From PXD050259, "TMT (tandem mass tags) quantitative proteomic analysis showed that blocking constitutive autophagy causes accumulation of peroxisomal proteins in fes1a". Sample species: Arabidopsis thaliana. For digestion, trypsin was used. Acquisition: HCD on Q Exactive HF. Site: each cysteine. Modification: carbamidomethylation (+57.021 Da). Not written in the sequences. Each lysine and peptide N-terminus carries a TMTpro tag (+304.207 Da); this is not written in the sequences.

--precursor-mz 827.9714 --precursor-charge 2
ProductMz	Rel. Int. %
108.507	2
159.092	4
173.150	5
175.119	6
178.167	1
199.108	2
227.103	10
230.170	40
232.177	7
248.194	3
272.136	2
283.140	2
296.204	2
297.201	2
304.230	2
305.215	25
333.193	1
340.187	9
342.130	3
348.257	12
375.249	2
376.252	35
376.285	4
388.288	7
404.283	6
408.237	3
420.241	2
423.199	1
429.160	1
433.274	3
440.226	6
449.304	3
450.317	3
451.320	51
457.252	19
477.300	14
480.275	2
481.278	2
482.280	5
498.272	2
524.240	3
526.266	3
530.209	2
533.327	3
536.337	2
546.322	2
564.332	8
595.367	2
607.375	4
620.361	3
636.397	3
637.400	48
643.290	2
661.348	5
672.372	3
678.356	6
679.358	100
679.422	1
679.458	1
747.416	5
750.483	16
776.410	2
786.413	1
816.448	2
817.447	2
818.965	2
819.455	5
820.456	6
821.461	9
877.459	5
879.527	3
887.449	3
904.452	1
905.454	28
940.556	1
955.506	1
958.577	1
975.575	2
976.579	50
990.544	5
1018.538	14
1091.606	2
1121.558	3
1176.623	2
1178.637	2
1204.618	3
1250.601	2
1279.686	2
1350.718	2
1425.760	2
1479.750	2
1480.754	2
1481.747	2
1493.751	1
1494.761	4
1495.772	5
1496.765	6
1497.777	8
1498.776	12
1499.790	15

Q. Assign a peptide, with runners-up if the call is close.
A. ATSDPEIWK [high]

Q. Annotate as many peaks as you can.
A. 451.320 [y1] | 637.400 [y2] | 750.483 [y3] | 879.527 [y4] | 976.579 [y5] | 1091.606 [y6] | 1178.637 [y7] | 1279.686 [y8] | 376.252 [b1] | 477.300 [b2] | 564.332 [b3] | 679.358 [b4] | 776.410 [b5] | 905.454 [b6] | 1018.538 [b7] | 1204.618 [b8] | 958.577 [y5-H2O] | 480.275 [y5-NH3^2] | 546.322 [b3-H2O] | 661.348 [b4-H2O] | 887.449 [b6-H2O] | 348.257 [a1] | 449.304 [a2] | 536.337 [a3] | 877.459 [a6] | 990.544 [a7] | 1176.623 [a8] | 818.965 [precursor-H2O^2] | 819.455 [precursor-NH3^2] | 199.108 [int. PE-CO] | 227.103 [int. PE] | 340.187 [int. PEI] | 342.130 [int. DPE] | 429.160 [int. SDPE] | 526.266 [int. PEIW] | 159.092 [W immonium] | 305.215 [intact tag]
Probable second peptide in the scan: VESFTSIEPANR [z=2] - 175.119 [y1] | 457.252 [y4] | 533.327 [b2] | 620.361 [b3] | 786.413 [y7] | 955.506 [b6] | 1121.558 [y10] | 1250.601 [y11]